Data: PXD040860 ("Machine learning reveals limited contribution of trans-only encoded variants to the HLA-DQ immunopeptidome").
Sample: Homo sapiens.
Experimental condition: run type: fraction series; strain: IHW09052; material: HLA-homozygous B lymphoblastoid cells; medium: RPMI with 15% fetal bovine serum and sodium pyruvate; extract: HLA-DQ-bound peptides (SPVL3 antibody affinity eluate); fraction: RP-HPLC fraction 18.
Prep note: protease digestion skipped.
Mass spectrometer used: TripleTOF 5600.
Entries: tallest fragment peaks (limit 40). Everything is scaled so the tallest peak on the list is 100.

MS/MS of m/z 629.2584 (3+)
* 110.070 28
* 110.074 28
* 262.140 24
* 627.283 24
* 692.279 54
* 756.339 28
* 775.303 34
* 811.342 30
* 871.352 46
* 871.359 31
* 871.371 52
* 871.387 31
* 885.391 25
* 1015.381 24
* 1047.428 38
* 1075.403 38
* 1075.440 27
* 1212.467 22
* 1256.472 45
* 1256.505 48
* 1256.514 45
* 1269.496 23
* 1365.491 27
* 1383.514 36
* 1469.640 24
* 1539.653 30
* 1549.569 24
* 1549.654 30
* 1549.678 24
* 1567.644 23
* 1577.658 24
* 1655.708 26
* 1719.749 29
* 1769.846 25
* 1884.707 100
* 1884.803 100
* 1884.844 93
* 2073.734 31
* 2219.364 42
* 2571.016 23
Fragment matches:
mz,ion
692.279,b12++
1075.403,b9
1047.428,a9
1383.514,b12
775.303,b14-H2O++
871.359,b7
1549.654,b14-H2O
811.342,y7
756.339,b6
110.070,H immonium
1365.491,b12-H2O
1015.381,y9
627.283,b5
1567.644,b14
1269.496,b11
1212.467,b10
Peptide: [Gln->pyro-Glu]-QDRPFEDTCHGNPSHY
Reliability: very strong, 99%
Runners-up: none in contention
Elemental formula: C80H108N24O28S | Precursor mass error: +2.5 ppm | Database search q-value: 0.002 | From protein: Tumor necrosis factor receptor superfamily member 8 (TNFRSF8, P28908) | Position in protein: 21-36 | Neutral mass: 1884.753 Da | Stretches of unproven order: Q1-F5, T8-C9, P13-S14, H15-Y16